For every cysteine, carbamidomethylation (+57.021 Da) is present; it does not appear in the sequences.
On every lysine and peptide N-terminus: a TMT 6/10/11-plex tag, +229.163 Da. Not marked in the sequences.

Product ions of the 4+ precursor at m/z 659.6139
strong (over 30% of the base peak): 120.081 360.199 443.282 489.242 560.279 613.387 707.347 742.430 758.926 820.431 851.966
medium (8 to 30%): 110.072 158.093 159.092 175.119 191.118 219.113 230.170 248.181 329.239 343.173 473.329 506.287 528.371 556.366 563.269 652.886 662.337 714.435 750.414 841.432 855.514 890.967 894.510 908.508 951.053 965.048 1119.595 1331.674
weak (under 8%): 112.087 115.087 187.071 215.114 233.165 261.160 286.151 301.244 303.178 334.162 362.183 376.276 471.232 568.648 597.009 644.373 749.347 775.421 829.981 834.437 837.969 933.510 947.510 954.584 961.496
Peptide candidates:
1. VNLGELVGHRPDWLLFAEGGAR: very high
Modified residues: only the fixed ones | Elemental formula: C117[13C]4H188N33[15N]O32 | Precursor error: +1.2 ppm | Share of listed intensity explained: 87% | Backbone bonds with an ion: 17 of 21 | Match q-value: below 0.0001 | Measured neutral mass: 2634.426 Da | Order not fixed by the main ion series: G8-R10, P11-D12, G20-A21
Matched peaks:
| m/z | ion |
|---|---|
| 110.072 | imm. H |
| 112.087 | imm. R-NH3 |
| 120.081 | imm. F |
| 158.093 | y1-NH3 |
| 159.092 | imm. W |
| 175.119 | y1 |
| 187.071 | internal GE |
| 191.118 | internal FA-CO |
| 219.113 | internal FA |
| 230.170 | intact tag |
| 233.165 | internal LF-CO |
| 261.160 | internal LF |
| 286.151 | y3-NH3 |
| 301.244 | a1 |
| 303.178 | y3 |
| 329.239 | b1 |
| 343.173 | y4-NH3 |
| 360.199 | y4 |
| 443.282 | b2 |
| 471.232 | y5-H2O |
| 489.242 | y5 |
| 506.287 | b12³⁺ |
| 528.371 | a3 |
| 556.366 | b3 |
| 560.279 | y6 |
| 613.387 | b4 |
| 644.373 | b10-NH3²⁺ |
| 652.886 | b10²⁺ |
| 707.347 | y7 |
| 714.435 | a5 |
| 742.430 | b5 |
| 750.414 | b12-NH3²⁺ |
| 758.926 | b12²⁺ |
| 820.431 | y8 |
| 841.432 | y15²⁺ |
| 851.966 | b13²⁺ |
| 855.514 | b6 |
| 890.967 | y16²⁺ |
| 908.508 | b14²⁺ |
| 933.510 | y9 |
| 947.510 | y17²⁺ |
| 954.584 | b7 |
| 965.048 | b15²⁺ |
| 1119.595 | y10 |
| 1331.674 | y12 |

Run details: Derived from Synechococcus elongatus PCC 7942 = FACHB-805. Conditions of this sample: strain: PCC 7942; method: TMT labelling, nanoLC-MS/MS Q Exactive HF-X, HCD DDA; mixed conditions: uninduced, 2 h induced, 4 h induced degron system (3 replicates each). The sample was digested using trypsin.